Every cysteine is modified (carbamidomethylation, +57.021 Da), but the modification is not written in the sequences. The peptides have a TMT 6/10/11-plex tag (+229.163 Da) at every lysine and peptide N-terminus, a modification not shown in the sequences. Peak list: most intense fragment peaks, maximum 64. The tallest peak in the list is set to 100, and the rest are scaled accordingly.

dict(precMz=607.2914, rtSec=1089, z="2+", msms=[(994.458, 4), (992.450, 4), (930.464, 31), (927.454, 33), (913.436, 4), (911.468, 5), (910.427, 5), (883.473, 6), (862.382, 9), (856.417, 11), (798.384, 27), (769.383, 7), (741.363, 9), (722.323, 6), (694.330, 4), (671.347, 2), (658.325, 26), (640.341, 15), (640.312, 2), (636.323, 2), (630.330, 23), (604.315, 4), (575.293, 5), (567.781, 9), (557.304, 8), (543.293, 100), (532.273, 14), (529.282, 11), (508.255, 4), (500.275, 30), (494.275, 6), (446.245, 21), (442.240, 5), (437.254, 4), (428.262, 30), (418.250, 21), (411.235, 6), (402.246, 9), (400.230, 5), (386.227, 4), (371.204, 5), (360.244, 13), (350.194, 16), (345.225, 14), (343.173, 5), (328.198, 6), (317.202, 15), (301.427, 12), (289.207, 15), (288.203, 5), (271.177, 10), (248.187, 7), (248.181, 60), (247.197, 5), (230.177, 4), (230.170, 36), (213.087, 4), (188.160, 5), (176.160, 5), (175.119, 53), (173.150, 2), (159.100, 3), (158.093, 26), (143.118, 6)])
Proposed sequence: SEM[Oxidation]EM[Oxidation]GLR
Confidence: very strong, 99%
Also possible: none close
Precursor mass error: +0.1 ppm
Intensity explained: 37%
Bond coverage: 6 of 7
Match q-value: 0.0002
From protein: Hexokinase-1 (Hk1, P17710)
Position in protein: 549-556
Organism: Mus musculus
Precursor neutral mass: 1212.568 Da
Residues whose order the peaks leave open: M3-E4
Peaks accounted for:
- 175.119: y1
- 230.170: intact tag
- 428.262: y4-64
- 158.093: y1-17
- 658.325: b4-64
- 446.245: b2
- 418.250: a2
- 317.202: b1
- 289.207: a1
- 345.225: y3
- 529.282: b3-64
- 271.177: y2-17
- 862.382: b6-64
- 557.304: y5-64
- 722.323: b4
- 328.198: y3-17
- 575.293: p-64^2+
- 288.203: y2
- 694.330: a4

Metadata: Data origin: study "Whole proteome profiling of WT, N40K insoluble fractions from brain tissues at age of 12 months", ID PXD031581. Origin (species): Mus musculus. The sample: run type: fraction series; material: hippocampus; time: 12 months of age; extract: RIPA-insoluble fraction (8 M urea, 2% SDS); tmt mix: wild type and N40K transgenic; fraction: 28. The protein sample was treated with trypsin for digestion. Acquisition details: instrument Q Exactive HF, fragmentation HCD.